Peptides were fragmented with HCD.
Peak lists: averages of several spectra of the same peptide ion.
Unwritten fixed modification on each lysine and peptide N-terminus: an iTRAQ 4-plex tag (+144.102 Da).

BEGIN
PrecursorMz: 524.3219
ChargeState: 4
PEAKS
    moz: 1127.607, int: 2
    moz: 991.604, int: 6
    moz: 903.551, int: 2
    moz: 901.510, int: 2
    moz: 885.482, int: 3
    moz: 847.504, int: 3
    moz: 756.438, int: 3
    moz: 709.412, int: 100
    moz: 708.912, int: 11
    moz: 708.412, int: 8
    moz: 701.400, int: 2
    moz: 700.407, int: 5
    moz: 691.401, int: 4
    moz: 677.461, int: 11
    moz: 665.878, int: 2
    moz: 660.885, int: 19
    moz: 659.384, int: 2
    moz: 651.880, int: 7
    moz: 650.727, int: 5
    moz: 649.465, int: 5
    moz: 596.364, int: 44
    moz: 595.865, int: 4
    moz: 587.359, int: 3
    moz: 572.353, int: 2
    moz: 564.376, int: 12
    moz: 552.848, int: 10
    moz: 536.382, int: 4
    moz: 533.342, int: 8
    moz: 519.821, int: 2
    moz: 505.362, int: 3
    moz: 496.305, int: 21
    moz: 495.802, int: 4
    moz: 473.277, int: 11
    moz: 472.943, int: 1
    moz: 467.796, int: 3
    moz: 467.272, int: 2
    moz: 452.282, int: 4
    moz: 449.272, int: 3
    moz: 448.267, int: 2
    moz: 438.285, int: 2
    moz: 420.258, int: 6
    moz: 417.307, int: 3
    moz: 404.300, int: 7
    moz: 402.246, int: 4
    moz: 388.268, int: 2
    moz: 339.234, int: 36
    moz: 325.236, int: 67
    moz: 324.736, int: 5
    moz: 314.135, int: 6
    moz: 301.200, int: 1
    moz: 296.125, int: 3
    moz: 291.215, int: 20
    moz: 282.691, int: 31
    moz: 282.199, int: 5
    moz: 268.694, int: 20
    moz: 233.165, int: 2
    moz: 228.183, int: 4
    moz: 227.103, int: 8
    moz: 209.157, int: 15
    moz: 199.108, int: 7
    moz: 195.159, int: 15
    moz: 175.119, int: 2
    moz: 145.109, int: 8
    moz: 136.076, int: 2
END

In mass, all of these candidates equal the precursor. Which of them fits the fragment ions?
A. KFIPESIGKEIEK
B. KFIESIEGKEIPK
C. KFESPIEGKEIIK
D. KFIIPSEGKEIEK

Option: A; peptide: KFIPESIGKEIEK. Count the b and y ions that match: 20 for A, 10 for B, 8 for C and 14 for D.

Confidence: very strong
Fragment annotation:
145.11,intact tag
199.11,int PE-28
209.16,b1^2+
227.10,int PE
282.69,b2^2+
291.22,y1
296.13,int PES-18
314.14,int PES
339.23,b3^2+
402.25,y2-18
417.31,b1
420.26,y2
452.28,b5^2+
467.80,y5^2+
473.28,y10^3+
495.80,b6^2+
496.31,y6^2+
519.82,p-18^4+
533.34,y3
536.38,a2
552.85,y7^2+
564.38,b2
572.35,int IGKE
587.36,y8-18^2+
596.36,y8^2+
649.47,a3
651.88,y9-18^2+
660.89,y9^2+
677.46,b3
700.41,y10-18^2+
709.41,y10^2+
756.44,int PESIGK
903.55,b5
991.60,y6